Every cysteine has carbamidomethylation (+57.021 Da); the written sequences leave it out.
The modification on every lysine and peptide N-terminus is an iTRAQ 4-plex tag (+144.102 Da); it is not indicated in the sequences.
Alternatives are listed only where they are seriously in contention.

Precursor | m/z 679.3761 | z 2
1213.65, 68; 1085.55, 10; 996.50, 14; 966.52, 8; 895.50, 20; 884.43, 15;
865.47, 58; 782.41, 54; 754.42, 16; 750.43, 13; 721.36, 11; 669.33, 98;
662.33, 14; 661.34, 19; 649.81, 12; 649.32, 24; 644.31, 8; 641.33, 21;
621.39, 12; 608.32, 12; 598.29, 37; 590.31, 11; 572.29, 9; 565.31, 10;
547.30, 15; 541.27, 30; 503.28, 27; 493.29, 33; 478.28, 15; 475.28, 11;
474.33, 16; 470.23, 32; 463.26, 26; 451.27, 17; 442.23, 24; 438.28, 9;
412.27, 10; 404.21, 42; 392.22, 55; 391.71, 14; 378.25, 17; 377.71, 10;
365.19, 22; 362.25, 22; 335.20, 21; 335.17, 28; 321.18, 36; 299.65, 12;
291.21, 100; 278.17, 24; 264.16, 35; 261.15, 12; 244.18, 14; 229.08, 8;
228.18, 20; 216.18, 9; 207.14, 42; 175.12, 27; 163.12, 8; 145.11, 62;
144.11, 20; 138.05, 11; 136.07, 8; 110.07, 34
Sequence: GKFEDMAK
Reliability: very strong
Runners-up: none
Mods: only the fixed ones | Precursor error: -4.4 ppm | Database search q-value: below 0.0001 | Precursor neutral mass: 1356.738 Da | Stretches of unproven order: G1-K2
Annotation:
1213.65, 68 <?>; 1085.55, 10 <?>; 996.50, 14 <b6>; 966.52, 8 <?>; 895.50, 20 <?>; 884.43, 15 <y6>;
865.47, 58 <b5>; 782.41, 54 <?>; 754.42, 16 <?>; 750.43, 13 <b4>; 721.36, 11 <?>; 669.33, 98 <?>;
662.33, 14 <?>; 661.34, 19 <?>; 649.81, 12 <?>; 649.32, 24 <?>; 644.31, 8 <?>; 641.33, 21 <?>;
621.39, 12 <b3>; 608.32, 12 <y4>; 598.29, 37 <?>; 590.31, 11 <y4-H2O>; 572.29, 9 <?>; 565.31, 10 <?>;
547.30, 15 <?>; 541.27, 30 <?>; 503.28, 27 <?>; 493.29, 33 <y3>; 478.28, 15 <?>; 475.28, 11 <y3-H2O>;
474.33, 16 <b2>; 470.23, 32 <?>; 463.26, 26 <?>; 451.27, 17 <?>; 442.23, 24 <?>; 438.28, 9 <?>;
412.27, 10 <?>; 404.21, 42 <?>; 392.22, 55 <?>; 391.71, 14 <?>; 378.25, 17 <?>; 377.71, 10 <?>;
365.19, 22 <?>; 362.25, 22 <y2>; 335.20, 21 <?>; 335.17, 28 <?>; 321.18, 36 <?>; 299.65, 12 <?>;
291.21, 100 <y1>; 278.17, 24 <?>; 264.16, 35 <?>; 261.15, 12 <?>; 244.18, 14 <?>; 229.08, 8 <?>;
228.18, 20 <?>; 216.18, 9 <?>; 207.14, 42 <?>; 175.12, 27 <?>; 163.12, 8 <?>; 145.11, 62 <tag ion>;
144.11, 20 <?>; 138.05, 11 <?>; 136.07, 8 <?>; 110.07, 34 <?>

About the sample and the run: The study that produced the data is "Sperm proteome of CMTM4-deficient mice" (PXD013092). The sample originates from Mus musculus. Conditions of this sample: material: sperm; itraq mix: Cmtm4 knockout and wild type. The proteins underwent trypsin digestion. The instrument was Q Exactive.